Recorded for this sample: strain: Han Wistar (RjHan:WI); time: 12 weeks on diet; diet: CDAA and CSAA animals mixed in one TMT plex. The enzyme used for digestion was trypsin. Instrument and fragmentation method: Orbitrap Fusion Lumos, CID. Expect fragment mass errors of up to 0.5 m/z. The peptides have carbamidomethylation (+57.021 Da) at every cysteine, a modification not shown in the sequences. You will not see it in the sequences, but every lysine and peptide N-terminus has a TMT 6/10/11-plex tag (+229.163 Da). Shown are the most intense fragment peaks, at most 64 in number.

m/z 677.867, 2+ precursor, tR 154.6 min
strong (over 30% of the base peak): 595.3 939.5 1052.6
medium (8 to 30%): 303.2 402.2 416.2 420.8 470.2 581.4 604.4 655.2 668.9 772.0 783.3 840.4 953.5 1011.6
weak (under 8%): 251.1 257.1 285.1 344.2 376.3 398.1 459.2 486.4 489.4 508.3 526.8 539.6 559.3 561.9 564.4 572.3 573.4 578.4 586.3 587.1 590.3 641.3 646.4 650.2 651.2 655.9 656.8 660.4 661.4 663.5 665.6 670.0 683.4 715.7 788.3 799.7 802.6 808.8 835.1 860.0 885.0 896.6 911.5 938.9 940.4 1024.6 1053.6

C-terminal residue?
Phenylalanine (F)

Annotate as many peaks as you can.
y2-H2O at 285.1, y2 at 303.2, b2 at 402.2, y3 at 416.2, b3 at 459.2, y5 at 572.3, y5 13C at 573.4, b10++ at 595.3, b5 at 655.2, parent-H2O++ at 668.9, y6-NH3 at 683.4, b6 at 783.3, b7 at 840.4, y8 at 896.6, a8 at 911.5, b8 at 939.5, b8 13C at 940.4, y9 at 953.5, b9 at 1052.6, b9 13C at 1053.6

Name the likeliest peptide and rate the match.
* GDGPVQGVIHF (high, 99%)